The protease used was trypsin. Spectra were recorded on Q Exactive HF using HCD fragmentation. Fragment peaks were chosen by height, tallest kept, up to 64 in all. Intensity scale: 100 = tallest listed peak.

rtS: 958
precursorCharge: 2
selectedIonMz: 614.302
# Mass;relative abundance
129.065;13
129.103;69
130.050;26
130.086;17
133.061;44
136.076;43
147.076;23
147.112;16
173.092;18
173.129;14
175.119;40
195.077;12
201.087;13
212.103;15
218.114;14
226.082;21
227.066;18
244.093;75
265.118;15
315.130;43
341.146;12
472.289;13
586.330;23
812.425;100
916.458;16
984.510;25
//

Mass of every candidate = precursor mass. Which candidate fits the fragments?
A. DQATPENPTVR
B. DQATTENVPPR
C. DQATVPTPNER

Answer: A (DQATPENPTVR). Tally of matched b and y ions: 7 for A, 5 for B and 5 for C.

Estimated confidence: firm, 99%
Assigned peaks: y7 (812.425), b2 (244.093), b3 (315.130), y1 (175.119), y9 (984.510), y5 (586.330), b2-H2O (226.082), b2-NH3 (227.066), int AT (173.092), int NP (212.103), y4 (472.289), int PEN (341.146)